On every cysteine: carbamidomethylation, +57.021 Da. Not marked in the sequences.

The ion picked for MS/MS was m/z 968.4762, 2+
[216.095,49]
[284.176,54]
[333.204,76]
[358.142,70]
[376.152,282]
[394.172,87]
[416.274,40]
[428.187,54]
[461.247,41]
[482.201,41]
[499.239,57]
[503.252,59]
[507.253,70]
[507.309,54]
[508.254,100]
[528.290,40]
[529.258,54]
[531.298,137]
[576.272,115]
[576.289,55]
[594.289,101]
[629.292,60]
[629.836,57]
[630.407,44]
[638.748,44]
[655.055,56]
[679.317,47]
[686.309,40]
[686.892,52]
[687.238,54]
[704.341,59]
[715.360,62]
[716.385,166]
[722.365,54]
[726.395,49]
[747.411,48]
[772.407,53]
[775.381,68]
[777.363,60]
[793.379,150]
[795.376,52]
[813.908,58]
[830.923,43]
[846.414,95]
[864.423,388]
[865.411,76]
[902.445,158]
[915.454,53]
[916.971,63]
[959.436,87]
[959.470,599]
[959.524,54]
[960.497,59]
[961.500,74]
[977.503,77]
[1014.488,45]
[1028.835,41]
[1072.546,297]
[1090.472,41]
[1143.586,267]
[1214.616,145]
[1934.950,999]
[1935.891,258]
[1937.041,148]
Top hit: ETYLSQAALGDANADAIGR, 90%
Molecular formula: C81H130N24O31
Calculated mass: 1934.9334 Da
Matched intensity: 48%
Backbone bonds with an ion: 10 of 18
Specificity: one end was not made by the enzyme
Matched peaks:
358.14 internal GDAN
376.15 b3-H2O
394.17 b3
507.25 b4
531.30 y5
576.27 b5-H2O
594.29 b5
704.34 b6-H2O
715.36 y15++
716.39 y7
775.38 b7-H2O
793.38 b7
846.41 b8-H2O
864.42 b8
902.45 y9
959.47 y10
977.50 b9
1072.55 y11
1143.59 y12
1214.62 y13

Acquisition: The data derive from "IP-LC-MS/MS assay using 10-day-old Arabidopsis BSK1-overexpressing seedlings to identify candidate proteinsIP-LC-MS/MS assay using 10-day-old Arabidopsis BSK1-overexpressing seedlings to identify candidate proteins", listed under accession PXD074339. The sample comes from Arabidopsis thaliana. Recorded for this sample: material: seedlings; time: 10 days; extract: anti-GFP immunoprecipitation. Cleavage enzyme: trypsin. For these measurements the instrument was timsTOF Pro and fragmentation was done by CID.